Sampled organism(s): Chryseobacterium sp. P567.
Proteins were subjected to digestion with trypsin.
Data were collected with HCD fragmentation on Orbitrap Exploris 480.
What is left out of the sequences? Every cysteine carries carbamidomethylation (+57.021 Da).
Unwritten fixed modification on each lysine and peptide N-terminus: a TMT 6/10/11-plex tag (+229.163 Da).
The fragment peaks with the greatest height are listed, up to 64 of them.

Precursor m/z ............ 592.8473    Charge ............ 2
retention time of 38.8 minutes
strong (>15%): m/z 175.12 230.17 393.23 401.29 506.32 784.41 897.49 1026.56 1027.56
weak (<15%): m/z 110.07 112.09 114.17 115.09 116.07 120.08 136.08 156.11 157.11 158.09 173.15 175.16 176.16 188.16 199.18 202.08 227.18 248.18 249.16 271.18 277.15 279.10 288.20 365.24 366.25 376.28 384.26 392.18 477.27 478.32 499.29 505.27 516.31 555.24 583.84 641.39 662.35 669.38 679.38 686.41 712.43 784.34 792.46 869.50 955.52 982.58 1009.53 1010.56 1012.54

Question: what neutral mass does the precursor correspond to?
Neutral mass: 1183.680 Da; formula: (m/z − 1.00728) × 2.

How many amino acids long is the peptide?
Peptide length = 7 residues.

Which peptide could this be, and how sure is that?
YIYDLLR (confident, 99%)

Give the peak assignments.
175.12 y1; 288.20 y2; 401.29 y3; 516.31 y4; 679.38 y5; 792.46 y6; 393.23 b1; 506.32 b2; 669.38 b3; 784.41 b4; 897.49 b5; 157.11 y1-H2O; 158.09 y1-NH3; 271.18 y2-NH3; 384.26 y3-NH3; 499.29 y4-NH3; 662.35 y5-NH3; 365.24 a1; 478.32 a2; 641.39 a3; 869.50 a5; 583.84 p-H2O++; 199.18 internal LL-CO; 227.18 internal LL; 249.16 internal IY-CO; 277.15 internal IY; 279.10 internal YD; 392.18 internal IYD; 505.27 internal IYDL; 112.09 imm(R-NH3); 136.08 imm(Y); 230.17 cleaved tag